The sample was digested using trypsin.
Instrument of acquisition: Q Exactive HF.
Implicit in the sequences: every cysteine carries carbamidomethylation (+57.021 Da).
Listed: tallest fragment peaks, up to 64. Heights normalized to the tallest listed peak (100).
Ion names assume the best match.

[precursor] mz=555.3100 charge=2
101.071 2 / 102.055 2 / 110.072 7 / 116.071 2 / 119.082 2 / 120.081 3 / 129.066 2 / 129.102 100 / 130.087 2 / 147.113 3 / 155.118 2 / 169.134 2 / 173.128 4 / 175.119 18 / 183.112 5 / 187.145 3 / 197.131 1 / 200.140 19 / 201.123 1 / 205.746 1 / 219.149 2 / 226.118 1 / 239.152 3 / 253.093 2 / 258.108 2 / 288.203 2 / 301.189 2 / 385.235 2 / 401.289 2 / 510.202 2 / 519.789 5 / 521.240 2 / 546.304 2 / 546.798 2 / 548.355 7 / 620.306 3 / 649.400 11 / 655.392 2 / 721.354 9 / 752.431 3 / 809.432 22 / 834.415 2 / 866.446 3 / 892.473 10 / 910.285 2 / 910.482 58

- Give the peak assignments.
  y1 +R = 175.119, y2 +L = 288.203, y3 +I = 401.289, y4 +F = 548.355, y5 +T = 649.400, y6 +C = 809.432, y7 +T = 910.482, y8 2+ +K = 519.789, b2 +AK = 200.140, b3 +T = 301.189, y7-H2O = 892.473, b2-NH3 = 183.112, prec-H2O 2+ = 546.304, prec-NH3 2+ = 546.798, internal TCTF = 510.202, Imm-F = 120.081

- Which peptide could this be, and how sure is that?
  AKTCTFILR
Conf.: 99%
Alternative assignments: nothing close

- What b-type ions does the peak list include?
  b2 and b3.